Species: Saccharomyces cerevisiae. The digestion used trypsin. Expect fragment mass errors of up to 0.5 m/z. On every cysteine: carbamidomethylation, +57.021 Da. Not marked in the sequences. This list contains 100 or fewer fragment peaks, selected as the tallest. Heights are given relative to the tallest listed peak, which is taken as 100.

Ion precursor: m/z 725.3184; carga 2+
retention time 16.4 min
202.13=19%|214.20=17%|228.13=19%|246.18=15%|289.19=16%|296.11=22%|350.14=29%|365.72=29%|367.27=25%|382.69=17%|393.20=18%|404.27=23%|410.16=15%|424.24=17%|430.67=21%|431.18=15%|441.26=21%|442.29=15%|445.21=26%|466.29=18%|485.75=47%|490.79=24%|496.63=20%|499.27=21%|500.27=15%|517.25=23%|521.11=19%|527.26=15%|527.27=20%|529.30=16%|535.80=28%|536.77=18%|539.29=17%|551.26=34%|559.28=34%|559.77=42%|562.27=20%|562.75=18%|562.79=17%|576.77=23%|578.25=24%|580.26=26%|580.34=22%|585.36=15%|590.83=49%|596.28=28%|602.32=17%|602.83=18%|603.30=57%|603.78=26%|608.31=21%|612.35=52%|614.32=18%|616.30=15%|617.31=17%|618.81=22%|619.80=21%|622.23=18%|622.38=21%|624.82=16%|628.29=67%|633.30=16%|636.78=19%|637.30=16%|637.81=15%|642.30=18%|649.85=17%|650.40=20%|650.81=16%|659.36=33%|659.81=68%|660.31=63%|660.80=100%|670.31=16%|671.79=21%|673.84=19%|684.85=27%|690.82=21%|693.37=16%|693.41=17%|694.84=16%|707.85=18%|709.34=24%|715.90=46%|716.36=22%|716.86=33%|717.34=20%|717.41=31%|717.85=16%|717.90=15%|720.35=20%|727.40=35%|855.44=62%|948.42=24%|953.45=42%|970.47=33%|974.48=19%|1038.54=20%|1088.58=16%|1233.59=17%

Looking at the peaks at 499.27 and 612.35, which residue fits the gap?
The gap amounts to 113.08; the matching residue is leucine or isoleucine (L/I) at residue mass 113.08.

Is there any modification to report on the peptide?
Yes, as follows: oxidation on M9.

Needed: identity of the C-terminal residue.
Leucine or isoleucine, i.e. L/I.

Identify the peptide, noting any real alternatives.
FHVDLNEDM(+15.99)SNL
Confidence in the match: secure
Also possible: none found

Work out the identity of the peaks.
228.13 (y2-H2O) | 246.18 (y2) | 485.75 (b8++) | 499.27 (b4) | 559.28 (b9++) | 578.25 (y5-NH3) | 612.35 (b5) | 659.81 (b11++) | 709.34 (b6-NH3) | 715.90 (p-H2O++) | 855.44 (b7) | 970.47 (b8)

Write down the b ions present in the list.
b4, b5, b7, b8, b9 and b11.